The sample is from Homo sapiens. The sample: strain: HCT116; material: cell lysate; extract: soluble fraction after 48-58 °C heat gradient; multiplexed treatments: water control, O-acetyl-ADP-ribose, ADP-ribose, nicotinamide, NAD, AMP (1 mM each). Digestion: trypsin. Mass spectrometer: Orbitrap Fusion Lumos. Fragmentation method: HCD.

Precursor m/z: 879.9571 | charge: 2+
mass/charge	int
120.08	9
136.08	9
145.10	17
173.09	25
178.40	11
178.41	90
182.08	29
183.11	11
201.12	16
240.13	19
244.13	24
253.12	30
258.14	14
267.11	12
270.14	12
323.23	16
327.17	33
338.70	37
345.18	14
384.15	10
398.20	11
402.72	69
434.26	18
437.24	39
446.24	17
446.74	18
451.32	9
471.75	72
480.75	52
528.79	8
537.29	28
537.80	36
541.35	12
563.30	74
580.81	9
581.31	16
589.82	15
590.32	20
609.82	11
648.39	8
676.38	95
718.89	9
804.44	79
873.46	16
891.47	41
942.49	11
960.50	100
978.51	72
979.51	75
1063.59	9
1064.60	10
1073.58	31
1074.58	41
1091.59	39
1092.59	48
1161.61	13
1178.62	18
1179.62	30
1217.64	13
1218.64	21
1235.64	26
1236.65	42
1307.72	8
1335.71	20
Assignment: [+304.2071]-EEIQSSISGVTAAY
Certainty: 99%
PTMs: a TMTpro tag on the N-terminus | Elemental formula: C70[13C]7H124N16[15N]2O28 | Precursor mass error: -0.7 ppm | Explained intensity: 55% | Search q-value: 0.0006 | Protein: Ras GTPase-activating-like protein IQGAP1 (IQGAP1, P46940) | Protein positions: 723-736 | Taxon: Homo sapiens | Peptide ends: one end was not made by the enzyme
Labelled peaks: 960.50 is b6-H2O; 676.38 is b3; 804.44 is b4; 979.51 is b6 isotope; 563.30 is b2; 978.51 is b6; 1092.59 is b7 isotope; 891.47 is b5; 1074.58 is b7-H2O isotope; 1091.59 is b7; 1073.58 is b7-H2O; 253.12 is y2; 182.08 is y1; 1235.64 is b9; 173.09 is internal-TA; 244.13 is internal-SGV; 240.13 is internal-ISG-H2O; 1178.62 is b8; 434.26 is b1; 145.10 is internal-TA-CO; 873.46 is b5-H2O; 201.12 is internal-SI; 258.14 is internal-ISG; 345.18 is internal-SISG; 1217.64 is b9-H2O; 183.11 is internal-SI-H2O; 1064.60 is a7 isotope; 136.08 is Y immonium; 1063.59 is a7; 648.39 is a3